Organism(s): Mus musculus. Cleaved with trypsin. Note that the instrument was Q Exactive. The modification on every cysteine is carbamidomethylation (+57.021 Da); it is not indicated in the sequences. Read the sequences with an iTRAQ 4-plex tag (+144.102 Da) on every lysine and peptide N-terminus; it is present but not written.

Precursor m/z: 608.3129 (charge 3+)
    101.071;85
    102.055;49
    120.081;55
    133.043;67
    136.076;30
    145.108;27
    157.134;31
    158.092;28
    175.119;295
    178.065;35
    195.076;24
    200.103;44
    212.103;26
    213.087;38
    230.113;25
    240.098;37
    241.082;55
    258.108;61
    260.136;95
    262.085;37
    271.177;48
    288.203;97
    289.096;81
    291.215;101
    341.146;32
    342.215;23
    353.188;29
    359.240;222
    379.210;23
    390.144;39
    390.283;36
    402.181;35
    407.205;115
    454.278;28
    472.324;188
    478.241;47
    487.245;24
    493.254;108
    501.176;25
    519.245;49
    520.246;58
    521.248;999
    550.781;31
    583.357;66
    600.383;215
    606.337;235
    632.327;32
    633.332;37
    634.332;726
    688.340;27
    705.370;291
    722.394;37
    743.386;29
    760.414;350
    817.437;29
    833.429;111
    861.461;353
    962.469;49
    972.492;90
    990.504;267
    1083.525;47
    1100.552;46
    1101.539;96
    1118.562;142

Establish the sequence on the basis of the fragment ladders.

With a charge of 3+, the precursor at m/z 608.3129 amounts to 1821.917 Da as a neutral molecule.

The y series goes from the C-terminus, and its starting value is water plus a proton (19.018):
y1 175.119: +156.101 = R
y2 288.203: +113.084 = L/I
y3 359.240: +71.037 = A
y4 472.324: +113.084 = L/I
y5 600.383: +128.059 = Q
y6 760.414: +160.031 = C(+57.02)
y7 861.461: +101.047 = T
y8 990.504: +129.043 = E
y9 1118.562: +128.058 = Q
Step from the last y ion to MH+: 704.36 = a stretch that the mass alone does not identify

From a start of one proton (1.007), the b ions read from the N-terminal end:
b1 260.136: +259.129 = D with the terminal +144.10
b2 407.205: +147.069 = F
b3 521.248: +114.043 = N
b4 634.332: +113.084 = L/I
b5 705.370: +71.038 = A
b6 833.429: +128.059 = Q
b7 962.469: +129.040 = E

The peptide matched here is DFNLAQETCQLAIR; its mass is calculated as 1821.917 Da. Caveat: nothing in these steps tells L from I.

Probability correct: 99%
Peak labels: 521.248: b3; 634.332: b4; 861.461: y7; 760.414: y6; 175.119: y1; 705.370: b5; 990.504: y8; 606.337: a4; 359.240: y3; 600.383: y5; 472.324: y4; 1118.562: y9; 407.205: b2; 833.429: b6; 493.254: a3; 288.203: y2; 1101.539: y9-NH3; 260.136: b1; 972.492: y8-H2O; 101.071: imm Q; 289.096: internal-CQ; 133.043: imm C(cam); 583.357: y5-NH3; 258.108: internal-QE; 120.081: imm F; 102.055: imm E; 962.469: b7; 271.177: y2-NH3; 1100.552: y9-H2O; 200.103: internal-AQ; 390.144: internal-TCQ; 262.085: internal-TC; 240.098: internal-QE-H2O; 402.181: internal-CQL; 550.781: y9-H2O^2; 743.386: y6-NH3; 158.092: y1-NH3; 688.340: b5-NH3; 145.108: tag ion; 230.113: internal-QE-CO; 487.245: y8-NH3^2; 379.210: a2; 342.215: y3-NH3